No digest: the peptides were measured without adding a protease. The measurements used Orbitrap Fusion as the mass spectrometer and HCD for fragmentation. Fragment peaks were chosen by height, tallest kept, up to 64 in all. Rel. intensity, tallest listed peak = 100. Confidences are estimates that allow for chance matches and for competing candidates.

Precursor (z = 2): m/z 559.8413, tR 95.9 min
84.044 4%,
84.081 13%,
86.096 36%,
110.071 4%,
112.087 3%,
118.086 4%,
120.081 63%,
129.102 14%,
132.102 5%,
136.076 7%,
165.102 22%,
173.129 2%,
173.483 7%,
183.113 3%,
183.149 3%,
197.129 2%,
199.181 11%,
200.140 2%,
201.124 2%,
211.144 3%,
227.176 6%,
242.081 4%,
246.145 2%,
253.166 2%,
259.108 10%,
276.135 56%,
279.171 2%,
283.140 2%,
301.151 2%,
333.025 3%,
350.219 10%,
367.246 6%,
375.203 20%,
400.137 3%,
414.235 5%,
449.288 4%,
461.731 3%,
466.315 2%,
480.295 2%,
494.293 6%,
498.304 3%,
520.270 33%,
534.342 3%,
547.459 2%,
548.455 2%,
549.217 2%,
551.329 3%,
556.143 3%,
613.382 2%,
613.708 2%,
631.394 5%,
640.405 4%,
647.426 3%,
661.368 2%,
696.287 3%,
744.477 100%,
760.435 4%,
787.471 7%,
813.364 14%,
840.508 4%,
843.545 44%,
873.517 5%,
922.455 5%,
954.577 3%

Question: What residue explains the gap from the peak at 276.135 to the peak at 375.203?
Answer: The match is valine (V): gap 99.068, residue mass 99.068.

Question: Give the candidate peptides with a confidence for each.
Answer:
  FQVPIRVFL: confident

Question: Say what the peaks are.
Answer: 84.044 [Q-NH3 immonium]; 86.096 [L/I immonium]; 112.087 [R-NH3 immonium]; 120.081 [F immonium]; 132.102 [y1]; 183.149 [int PI-CO]; 197.129 [int VP]; 211.144 [int PI]; 259.108 [b2-NH3]; 276.135 [b2]; 279.171 [y2]; 367.246 [int PIR]; 375.203 [b3]; 466.315 [int VPIR]; 494.293 [b8^2]; 534.342 [y4]; 551.329 [parent-NH3^2]; 613.382 [int PIRVF]; 647.426 [y5]; 744.477 [y6]; 840.508 [b7]; 843.545 [y7]; 954.577 [y8-NH3]

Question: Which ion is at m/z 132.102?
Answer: The peak at m/z 132.102 is y1: the last residue (L), charge 1+.

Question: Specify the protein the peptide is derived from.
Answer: Protein arginine N-methyltransferase 9 (PRMT9, Q6P2P2), residues 732 to 740.

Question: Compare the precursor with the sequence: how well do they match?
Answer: The theoretical value, m/z 559.8397, yields a relative error of +2.9 ppm.

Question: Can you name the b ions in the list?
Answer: b2, b3, b7 and b8.